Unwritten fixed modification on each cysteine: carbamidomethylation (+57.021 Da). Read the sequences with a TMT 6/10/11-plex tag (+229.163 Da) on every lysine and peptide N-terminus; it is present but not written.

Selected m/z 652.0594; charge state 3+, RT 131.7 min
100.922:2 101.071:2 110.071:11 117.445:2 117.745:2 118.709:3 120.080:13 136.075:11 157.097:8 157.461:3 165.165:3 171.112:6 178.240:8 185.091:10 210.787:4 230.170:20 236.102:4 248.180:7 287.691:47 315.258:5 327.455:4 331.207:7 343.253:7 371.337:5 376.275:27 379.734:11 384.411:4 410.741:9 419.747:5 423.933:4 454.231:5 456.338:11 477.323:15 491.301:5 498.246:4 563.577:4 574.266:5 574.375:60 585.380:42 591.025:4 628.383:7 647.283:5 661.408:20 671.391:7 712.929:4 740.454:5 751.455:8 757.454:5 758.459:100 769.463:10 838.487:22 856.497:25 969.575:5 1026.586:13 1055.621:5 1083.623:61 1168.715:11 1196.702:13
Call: LLEPSSLGGIPSPTK (confidence 0.99)
Elemental formula: C83[13C]8H154N18[15N]2O26 | Calculated monoisotopic mass: 1953.1552 Da | Error: +0.6 ppm | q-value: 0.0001
Assigned peaks: {"157.097": "internal-PS-CO", "171.112": "internal-LG", "185.091": "internal-PS", "230.170": "intact tag", "287.691": "y3^2", "315.258": "a1", "331.207": "y4^2", "343.253": "b1", "376.275": "y1", "379.734": "y5^2", "456.338": "b2", "477.323": "y2", "574.375": "y3", "585.380": "b3", "661.408": "y4", "740.454": "y5-H2O", "751.455": "b5-H2O", "758.459": "y5", "769.463": "b5", "838.487": "b6-H2O", "856.497": "b6", "969.575": "b7", "1055.621": "a9", "1083.623": "b9", "1168.715": "a10", "1196.702": "b10"}

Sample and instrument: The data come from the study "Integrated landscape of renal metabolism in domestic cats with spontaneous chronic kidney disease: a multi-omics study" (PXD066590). Sample: Felis catus. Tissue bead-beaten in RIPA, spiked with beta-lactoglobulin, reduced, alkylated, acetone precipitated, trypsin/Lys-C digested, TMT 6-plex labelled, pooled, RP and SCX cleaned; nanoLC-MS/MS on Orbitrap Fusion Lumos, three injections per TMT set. Sample details: material: kidney cortex. Peptides were produced with trypsin as the protease. Acquired on Orbitrap Fusion Lumos.